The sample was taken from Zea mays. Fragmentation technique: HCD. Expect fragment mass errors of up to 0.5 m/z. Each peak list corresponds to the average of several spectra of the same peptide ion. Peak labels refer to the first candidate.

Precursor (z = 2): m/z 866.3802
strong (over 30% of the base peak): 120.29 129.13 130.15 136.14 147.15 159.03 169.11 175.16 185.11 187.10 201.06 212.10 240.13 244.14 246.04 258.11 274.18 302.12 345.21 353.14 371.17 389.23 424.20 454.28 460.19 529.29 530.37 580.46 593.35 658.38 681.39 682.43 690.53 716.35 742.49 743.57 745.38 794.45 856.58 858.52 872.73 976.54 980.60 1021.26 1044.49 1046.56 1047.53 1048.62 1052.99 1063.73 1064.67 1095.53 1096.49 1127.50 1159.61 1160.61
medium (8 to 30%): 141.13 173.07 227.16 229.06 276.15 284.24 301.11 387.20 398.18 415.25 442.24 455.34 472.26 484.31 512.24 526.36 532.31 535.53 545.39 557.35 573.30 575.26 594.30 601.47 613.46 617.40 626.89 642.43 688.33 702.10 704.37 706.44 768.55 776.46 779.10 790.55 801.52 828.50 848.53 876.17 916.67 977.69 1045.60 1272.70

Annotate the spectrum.
147.15 -> y_1 | 454.28 -> y_4 | 658.38 -> y_6 | 745.38 -> y_7 | 858.52 -> y_8 | 1044.49 -> y_9 | 1159.61 -> y_10 | 580.46 -> y_10 2+ | 1272.70 -> y_11 | 345.21 -> b_4 | 460.19 -> b_5 | 573.30 -> b_6 | 688.33 -> b_7 | 129.13 -> y_1-H2O | 141.13 -> b_2-H2O | 212.10 -> b_3-H2O | 442.24 -> b_5-H2O | 545.39 -> a_6 | 136.14 -> imm(Y) | 1045.60 -> y_9 13C | 1160.61 -> y_10 13C

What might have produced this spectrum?
ASADDLDWLSGM(ox)YGSK, probability 0.99

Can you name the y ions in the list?
y1, y4, y6, y7, y8, y9, y10 and y11.

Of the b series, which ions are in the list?
b4, b5, b6 and b7.

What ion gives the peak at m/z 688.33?
The peak at m/z 688.33 is assigned to b_7, which represents the first 7 residues (ASADDLD), charge 1+.